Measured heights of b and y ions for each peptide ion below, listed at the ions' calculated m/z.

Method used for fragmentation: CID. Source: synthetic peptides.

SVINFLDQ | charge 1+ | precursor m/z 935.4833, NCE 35
262.103 3 y2
375.187 23 y3
414.235 5 b4
522.256 26 y4
561.303 50 b5
636.299 37 y5
674.387 53 b6
749.383 42 y6
789.414 100 b7
848.451 2 y7

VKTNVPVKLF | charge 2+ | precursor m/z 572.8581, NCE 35
166.086 3 y1
228.171 20 b2
279.170 19 y2
329.218 5 b3
369.729 3 b7++
407.265 16 y3
408.753 5 y7++
433.777 3 b8++
443.261 10 b4
459.276 3 y8++
490.319 100 b9++
506.334 3 y4
523.324 20 y9++
542.330 47 b5
603.386 80 y5
639.382 3 b6
702.455 10 y6
738.451 16 b7
816.498 12 y7
866.546 34 b8
917.545 53 y8
979.630 6 b9

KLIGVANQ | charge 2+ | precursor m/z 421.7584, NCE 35
147.076 9 y1
242.186 4 b2
261.119 7 y2
332.156 33 y3
348.724 1 b7++
355.270 11 b3
412.292 100 b4
488.246 11 y5
511.360 47 b5
582.397 8 b6
601.330 6 y6
696.440 9 b7
714.414 3 y7

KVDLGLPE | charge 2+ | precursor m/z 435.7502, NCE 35
148.060 1 y1
245.113 82 y2
343.198 3 b3
358.197 2 y3
362.224 7 b7++
415.219 3 y4
456.282 4 b4
513.303 2 b5
528.303 3 y5
626.387 100 b6
643.330 1 y6
723.440 1 b7

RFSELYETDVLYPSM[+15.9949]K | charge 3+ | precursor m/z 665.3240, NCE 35
321.152 2 y5++
377.694 2 y6++
381.180 3 y3
398.703 2 b6++
427.228 3 y7++
463.224 3 b7++
478.233 77 y4
484.742 2 y8++
513.748 3 b8++
520.251 4 b4
535.265 8 y9++
571.262 27 b9++
599.787 7 y10++
620.796 43 b10++
633.336 9 b5
641.296 77 y5
677.338 48 b11++
737.860 1 y12++
754.380 35 y6
758.870 100 b12++
796.399 3 b6
845.898 1 y14++
853.449 6 y7
919.432 1 y15++
924.430 12 b15++
925.441 9 b7
968.476 4 y8
1026.489 3 b8
1069.523 3 y9
1141.516 14 b9
1240.584 8 b10
1353.668 4 b11

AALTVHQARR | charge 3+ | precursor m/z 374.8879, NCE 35
143.081 6 b2
175.119 2 y1
256.166 3 b3
265.662 1 y4++
334.191 6 y5++
357.213 25 b4
383.725 11 y6++
434.249 48 y7++
490.791 100 y8++
526.310 8 y9++

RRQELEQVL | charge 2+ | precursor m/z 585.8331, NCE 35
231.170 11 y2
285.659 24 b4++
313.210 10 b2
342.201 22 b5++
359.229 5 y3
406.722 100 b6++
441.268 20 b3
470.752 100 b7++
488.271 4 y4
507.783 4 y8++
520.286 63 b8++
570.311 12 b4
601.356 3 y5
683.395 5 b5
812.437 12 b6
858.457 2 y7
940.496 3 b7
1014.558 4 y8

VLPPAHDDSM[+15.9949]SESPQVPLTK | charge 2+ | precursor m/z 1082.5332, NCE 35
458.297 8 y4
782.477 3 y7
843.886 1 y15++
845.415 1 b8
869.509 3 y8
927.931 1 y17++
976.457 100 y18++
1032.999 1 y19++
1295.557 2 b12
1319.651 2 y12
1382.589 1 b13
1434.678 1 y13
1706.769 5 b16

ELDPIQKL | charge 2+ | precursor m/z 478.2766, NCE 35
243.134 21 b2
260.197 79 y2
299.700 83 y5++
357.213 69 y6++
358.161 21 b3
388.255 62 y3
412.729 100 b7++
413.755 17 y7++
455.214 28 b4
501.340 7 y4
568.298 3 b5
598.392 86 y5
696.356 14 b6
713.419 59 y6
824.451 17 b7

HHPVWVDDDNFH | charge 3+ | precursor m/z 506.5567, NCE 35
156.077 12 y1
186.593 1 b3++
236.127 6 b4++
275.125 11 b2
303.145 4 y2
324.125 3 y5++
329.166 40 b5++
372.178 2 b3
378.701 83 b6++
381.638 13 y6++
417.188 6 y3
431.172 35 y7++
436.214 62 b7++
471.246 66 b4
493.728 27 b8++
524.212 58 y8++
532.215 10 y4
551.241 8 b9++
573.746 2 y9++
608.263 5 b10++
622.273 16 y10++
647.242 27 y5
657.326 41 b5
681.797 24 b11++
756.394 26 b6
762.269 100 y6
861.337 16 y7
1047.417 7 y8